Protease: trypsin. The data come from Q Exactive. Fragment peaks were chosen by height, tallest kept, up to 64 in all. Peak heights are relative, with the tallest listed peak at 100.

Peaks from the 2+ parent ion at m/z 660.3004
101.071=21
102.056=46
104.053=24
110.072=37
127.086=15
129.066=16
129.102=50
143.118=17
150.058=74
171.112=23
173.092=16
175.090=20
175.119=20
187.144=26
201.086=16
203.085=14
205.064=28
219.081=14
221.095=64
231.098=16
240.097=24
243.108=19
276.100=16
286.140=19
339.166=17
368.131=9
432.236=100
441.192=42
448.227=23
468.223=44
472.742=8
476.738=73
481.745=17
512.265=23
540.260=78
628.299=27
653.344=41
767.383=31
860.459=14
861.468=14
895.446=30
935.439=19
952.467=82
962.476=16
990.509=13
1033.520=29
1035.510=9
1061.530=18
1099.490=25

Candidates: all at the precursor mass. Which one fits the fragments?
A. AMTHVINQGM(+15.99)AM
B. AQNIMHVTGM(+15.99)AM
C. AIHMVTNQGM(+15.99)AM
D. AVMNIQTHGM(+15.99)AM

Option A, AMTHVINQGM(+15.99)AM. Matching b and y ions: 12 for A, 8 for B, 10 for C and 9 for D.

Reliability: high, 99%
Fragment ions: 101.07 imm. Q; 104.05 imm. M; 110.07 imm. H; 150.06 y1; 175.09 a2; 203.09 b2; 205.06 internal GM(+15.99); 219.08 internal M(+15.99)A; 221.10 y2; 243.11 internal NQ; 276.10 internal GM(+15.99)A; 368.13 y3; 441.19 b4; 448.23 b8^2+; 468.22 b9-NH3^2+; 476.74 b9^2+; 512.27 a5; 540.26 b5; 628.30 prec-CH4SO^2+; 653.34 b6; 767.38 b7; 895.45 b8; 935.44 b9-NH3; 952.47 b9; 1035.51 b10-CH4SO